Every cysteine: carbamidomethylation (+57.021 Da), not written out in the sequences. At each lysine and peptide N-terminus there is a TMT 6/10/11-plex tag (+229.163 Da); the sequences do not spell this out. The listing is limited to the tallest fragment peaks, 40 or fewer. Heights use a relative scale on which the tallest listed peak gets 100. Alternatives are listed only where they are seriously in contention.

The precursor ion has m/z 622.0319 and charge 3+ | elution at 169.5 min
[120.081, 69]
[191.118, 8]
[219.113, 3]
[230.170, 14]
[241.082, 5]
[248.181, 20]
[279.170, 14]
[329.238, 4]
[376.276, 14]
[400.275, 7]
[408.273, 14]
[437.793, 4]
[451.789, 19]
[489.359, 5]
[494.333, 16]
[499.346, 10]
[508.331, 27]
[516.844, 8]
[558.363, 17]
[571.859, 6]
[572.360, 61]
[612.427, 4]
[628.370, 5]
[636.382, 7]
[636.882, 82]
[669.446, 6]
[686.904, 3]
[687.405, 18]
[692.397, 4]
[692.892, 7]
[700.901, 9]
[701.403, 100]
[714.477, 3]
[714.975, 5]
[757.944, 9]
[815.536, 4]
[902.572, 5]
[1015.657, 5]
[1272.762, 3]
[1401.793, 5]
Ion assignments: 279.170 is y(2), 815.536 is b(3), 408.273 is b(3)²⁺, 902.572 is b(4), 451.789 is b(4)²⁺, 1015.657 is b(5), 508.331 is b(5)²⁺, 572.360 is b(6)²⁺, 1272.762 is b(7), 636.882 is b(7)²⁺, 1401.793 is b(8), 701.403 is b(8)²⁺, 757.944 is b(9)²⁺, 628.370 is b(7)-NH3²⁺, 692.397 is b(8)-H2O²⁺, 692.892 is b(8)-NH3²⁺, 191.118 is int(AF-CO), 219.113 is int(AF), 120.081 is imm. F, 230.170 is whole tag
Match: KVESLQEEIAFL
Certainty: firm
Modified residues: only the fixed ones
Intensity explained: 73%
Bonds covered: 8 of 11
Protein: Vimentin (VIM, P08670)
Protein positions: 223-234
Species: Homo sapiens
Stretches of unproven order: K1-E3, F11-L12

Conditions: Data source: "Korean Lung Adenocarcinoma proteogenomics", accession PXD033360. The sample under study is from Homo sapiens. Sample conditions: material: lung tissue; clinical group: never-smoker lung adenocarcinoma without EGFR or ALK alteration; extract: tryptic peptides, high-pH reversed-phase fraction, global proteome; fraction: 16. Peptides were produced with trypsin as the protease. Tandem mass spectra were obtained on Q Exactive by means of HCD fragmentation.